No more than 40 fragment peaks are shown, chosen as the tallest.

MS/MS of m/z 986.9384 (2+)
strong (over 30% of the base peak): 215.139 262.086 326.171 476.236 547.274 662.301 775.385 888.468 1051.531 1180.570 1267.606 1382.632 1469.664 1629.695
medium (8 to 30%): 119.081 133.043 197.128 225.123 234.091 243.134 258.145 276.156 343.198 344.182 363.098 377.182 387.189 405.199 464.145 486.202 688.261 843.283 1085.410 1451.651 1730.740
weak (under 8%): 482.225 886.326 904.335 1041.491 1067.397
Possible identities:
  EITC[+57.0215]SDSEYILDAAEEK [99%]
PTMs: carbamidomethylation on C4
Monoisotopic mass: 1971.8619 Da
Error: +0.2 ppm
Explained intensity: 94%
Cleavages seen: 14 of 16
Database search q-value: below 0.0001
Organism: Pisum sativum
Stretches of unproven order: E1-I2, E16-K17
Fragment ions: y13 at 1469.664, y7 at 775.385, y9 at 1051.531, a2 at 215.139, y6 at 662.301, y8 at 888.468, y5 at 547.274, y11 at 1267.606, y12 at 1382.632, y10 at 1180.570, y4 at 476.236, b3-H2O at 326.171, y14 at 1629.695, int. TC[+57.0215] at 262.086, y15 at 1730.740, int. TC[+57.0215]SD at 464.145, b2 at 243.134, y2 at 276.156, y3 at 405.199, y3-H2O at 387.189, int. C[+57.0215]SD at 363.098, y13-H2O at 1451.651, b3 at 344.182, y2-H2O at 258.145, b2-H2O at 225.123, b9 at 1085.410, b4-H2O at 486.202, C(cam) immonium at 133.043, int. TC[+57.0215]-CO at 234.091, b6-H2O at 688.261, b8-H2O at 904.335, b9-H2O at 1067.397

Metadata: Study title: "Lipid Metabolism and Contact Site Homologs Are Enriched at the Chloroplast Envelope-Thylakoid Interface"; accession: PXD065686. The sample comes from Lathyrus oleraceus. Recorded for this sample: material: chloroplast membrane fraction; extract: sucrose gradient membrane fraction, in-gel tryptic digest. The peptides result from digestion with trypsin. Instrument for these spectra: Orbitrap Eclipse.